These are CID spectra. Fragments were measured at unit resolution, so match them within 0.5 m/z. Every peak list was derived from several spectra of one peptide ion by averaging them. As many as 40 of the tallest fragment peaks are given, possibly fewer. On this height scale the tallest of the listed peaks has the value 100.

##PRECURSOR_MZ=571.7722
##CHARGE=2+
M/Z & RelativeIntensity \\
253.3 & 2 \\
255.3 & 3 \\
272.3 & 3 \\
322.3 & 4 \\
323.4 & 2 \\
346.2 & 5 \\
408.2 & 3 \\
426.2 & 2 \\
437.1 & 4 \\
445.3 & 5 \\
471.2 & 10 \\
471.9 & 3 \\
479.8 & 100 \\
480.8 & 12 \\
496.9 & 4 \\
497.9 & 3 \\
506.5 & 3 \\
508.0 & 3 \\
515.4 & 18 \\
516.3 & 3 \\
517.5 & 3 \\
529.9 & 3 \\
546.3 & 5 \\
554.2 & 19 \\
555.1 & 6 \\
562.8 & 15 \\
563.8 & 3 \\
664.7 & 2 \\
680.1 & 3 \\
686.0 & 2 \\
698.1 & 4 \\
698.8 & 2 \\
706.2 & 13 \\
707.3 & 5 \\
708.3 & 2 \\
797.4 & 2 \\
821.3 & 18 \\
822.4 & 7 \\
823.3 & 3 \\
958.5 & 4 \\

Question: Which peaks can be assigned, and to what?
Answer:
ion	m/z
b3	322.3
y3	346.2
b4	437.1
y4	445.3
y8-18^2+ or y8-17^2+	471.2
y8^2+	479.8
y9^2+	515.4
y5	546.3
parent-18^2+	562.8
b6	698.1
y6	706.2
y6 iso1	707.3
b7	797.4
y7	821.3
y7 iso1	822.4
y8	958.5

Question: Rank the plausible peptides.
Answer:
#1 IAHDC[Carbamidomethyl]TVGNR [99%]